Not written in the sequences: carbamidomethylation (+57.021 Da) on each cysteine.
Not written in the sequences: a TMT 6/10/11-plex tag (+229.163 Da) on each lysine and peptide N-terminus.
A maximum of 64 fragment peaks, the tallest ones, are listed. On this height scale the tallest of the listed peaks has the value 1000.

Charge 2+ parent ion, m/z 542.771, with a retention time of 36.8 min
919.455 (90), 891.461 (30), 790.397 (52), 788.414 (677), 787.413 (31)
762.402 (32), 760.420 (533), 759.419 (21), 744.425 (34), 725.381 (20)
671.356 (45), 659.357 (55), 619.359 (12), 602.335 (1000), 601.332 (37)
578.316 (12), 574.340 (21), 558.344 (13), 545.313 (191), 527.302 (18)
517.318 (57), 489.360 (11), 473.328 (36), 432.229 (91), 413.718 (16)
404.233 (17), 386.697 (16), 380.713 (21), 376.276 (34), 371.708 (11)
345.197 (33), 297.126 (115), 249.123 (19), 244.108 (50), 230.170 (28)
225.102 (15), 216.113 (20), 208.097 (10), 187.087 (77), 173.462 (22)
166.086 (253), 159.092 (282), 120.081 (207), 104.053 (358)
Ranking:
#1 DSLGWMF, probability 0.50
#2 DSIGWMF, probability 0.50
Peak annotations, assuming the first: 104.053 is imm(M), 120.081 is imm(F), 159.092 is imm(W), 166.086 is y1, 216.113 is int GW-CO, 230.170 is tag ion, 244.108 is int GW, 297.126 is y2, 345.197 is b1, 404.233 is a2, 432.229 is b2, 517.318 is a3, 527.302 is b3-H2O, 545.313 is b3, 574.340 is a4, 602.335 is b4, 760.420 is a5, 788.414 is b5, 891.461 is a6, 919.455 is b6

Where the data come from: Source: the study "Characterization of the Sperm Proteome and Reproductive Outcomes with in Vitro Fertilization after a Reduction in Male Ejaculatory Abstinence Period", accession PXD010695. The sample is from Homo sapiens. The proteins underwent trypsin digestion. Which instrument and fragmentation? Orbitrap Fusion and HCD.